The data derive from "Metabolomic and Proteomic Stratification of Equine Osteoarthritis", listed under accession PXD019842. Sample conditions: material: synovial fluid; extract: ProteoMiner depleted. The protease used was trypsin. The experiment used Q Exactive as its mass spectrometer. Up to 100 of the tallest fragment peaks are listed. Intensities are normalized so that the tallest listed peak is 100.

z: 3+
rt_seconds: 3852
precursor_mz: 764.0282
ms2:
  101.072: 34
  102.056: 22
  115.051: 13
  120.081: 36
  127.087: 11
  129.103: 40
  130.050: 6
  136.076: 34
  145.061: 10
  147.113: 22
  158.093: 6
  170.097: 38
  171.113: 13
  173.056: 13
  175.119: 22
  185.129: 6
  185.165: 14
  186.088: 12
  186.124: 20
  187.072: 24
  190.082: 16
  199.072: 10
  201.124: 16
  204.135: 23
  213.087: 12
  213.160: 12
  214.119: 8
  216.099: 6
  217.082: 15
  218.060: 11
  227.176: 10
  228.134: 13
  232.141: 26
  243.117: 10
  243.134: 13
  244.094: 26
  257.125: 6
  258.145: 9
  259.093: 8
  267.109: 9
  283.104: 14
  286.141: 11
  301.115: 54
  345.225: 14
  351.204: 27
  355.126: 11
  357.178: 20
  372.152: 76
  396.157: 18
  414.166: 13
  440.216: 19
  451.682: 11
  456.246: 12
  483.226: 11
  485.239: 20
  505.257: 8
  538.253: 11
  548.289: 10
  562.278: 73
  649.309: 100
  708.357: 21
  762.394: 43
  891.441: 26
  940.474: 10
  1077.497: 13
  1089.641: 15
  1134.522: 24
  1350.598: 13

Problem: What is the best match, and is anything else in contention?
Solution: {"DGQAILENVSEGGEELSGC[Carbamidomethyl]LGR": "99%"}

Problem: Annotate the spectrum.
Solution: y1 +R at 175.119; y2 +G at 232.141; y3 +L at 345.225; y4 +C[Carbamidomethyl] at 505.257; y5 +G at 562.278; y6 +S at 649.309; y7 +L at 762.394; y8 +E at 891.441; y10 +GE at 1077.497; y11 +G at 1134.522; y13 +SE at 1350.598; b2 +DG at 173.056; b3 +Q at 301.115; b4 +A at 372.152; b5 +I at 485.239; b9 at 940.474; y1-NH3 at 158.093; b3-H2O at 283.104; b4-NH3 at 355.126; a2 at 145.061; int. GG at 115.051; int. LG at 171.113; int. AI at 185.129; int. GQ at 186.088; int. NV-CO at 186.124; int. EG at 187.072; int. SE-H2O at 199.072; int. LS at 201.124; int. NV at 214.119; int. EN-CO at 216.099; int. SE at 217.082; int. GC[Carbamidomethyl] at 218.060; int. IL at 227.176; int. LE at 243.134; int. EN at 244.094; int. GQA at 257.125; int. LSG at 258.145; int. EE at 259.093; int. LEN at 357.178; int. LENV at 456.246; immonium Q at 101.072; immonium E at 102.056

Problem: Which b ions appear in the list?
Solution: b2, b3, b4, b5 and b9.

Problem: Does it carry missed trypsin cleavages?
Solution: Missed sites: 0.